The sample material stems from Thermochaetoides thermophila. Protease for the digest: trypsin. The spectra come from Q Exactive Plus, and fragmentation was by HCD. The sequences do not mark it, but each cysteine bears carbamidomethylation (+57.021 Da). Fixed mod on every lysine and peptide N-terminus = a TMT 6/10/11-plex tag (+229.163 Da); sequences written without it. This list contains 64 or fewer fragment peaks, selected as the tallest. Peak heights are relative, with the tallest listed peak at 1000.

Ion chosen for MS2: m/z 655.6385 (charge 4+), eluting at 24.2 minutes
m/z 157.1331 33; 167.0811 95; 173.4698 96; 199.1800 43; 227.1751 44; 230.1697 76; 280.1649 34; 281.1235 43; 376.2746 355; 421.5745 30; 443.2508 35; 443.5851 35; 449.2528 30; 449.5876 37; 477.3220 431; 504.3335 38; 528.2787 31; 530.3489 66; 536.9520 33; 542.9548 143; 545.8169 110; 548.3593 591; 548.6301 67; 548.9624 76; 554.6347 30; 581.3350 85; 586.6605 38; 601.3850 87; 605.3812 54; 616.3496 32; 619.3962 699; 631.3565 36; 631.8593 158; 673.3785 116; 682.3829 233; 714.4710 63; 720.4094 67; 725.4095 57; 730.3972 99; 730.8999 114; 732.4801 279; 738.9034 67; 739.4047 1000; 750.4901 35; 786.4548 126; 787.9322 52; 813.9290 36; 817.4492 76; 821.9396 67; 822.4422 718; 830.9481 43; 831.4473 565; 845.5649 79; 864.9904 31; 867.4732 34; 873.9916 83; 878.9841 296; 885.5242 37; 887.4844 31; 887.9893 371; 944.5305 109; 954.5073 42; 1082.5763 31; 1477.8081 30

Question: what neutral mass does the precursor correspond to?
From (m/z − 1.00728) × 4 we get 2618.525 Da.

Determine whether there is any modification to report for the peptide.
No modification to report.

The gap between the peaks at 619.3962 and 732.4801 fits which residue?
The interval measures 113.0839 and matches leucine or isoleucine (L/I), residue mass 113.0841.

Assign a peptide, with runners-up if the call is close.
YKPQDATTNPSLILAATK
Reliability: almost certain

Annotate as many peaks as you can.
int. LI-CO = 199.18, int. LI = 227.18, cleaved tag = 230.17, y1 = 376.27, y2 = 477.32, y3-H2O = 530.35, b5^2 = 545.82, y3 = 548.36, b6^2 = 581.34, y4-H2O = 601.39, y4 = 619.40, b7^2 = 631.86, b8-H2O^2 = 673.38, b8^2 = 682.38, y5-H2O = 714.47, b9-H2O^2 = 730.40, b9-H2O^2 M+1 = 730.90, y5 = 732.48, b9^2 = 739.40, b2 = 750.49, b10^2 = 787.93, b11-H2O^2 = 822.44, b11^2 = 831.45, y6 = 845.56, b12-H2O^2 = 878.98, b12^2 = 887.99, b13^2 = 944.53, b9 = 1477.81
Likely co-fragmented peptide: EGVTLGVGASFDTQK (3+, m/z 656.37): y2 = 504.33, y3 = 605.38, b4 = 616.35, y4 = 720.41, b6 = 786.45, y5 = 867.47, b7 = 885.52, y6 = 954.51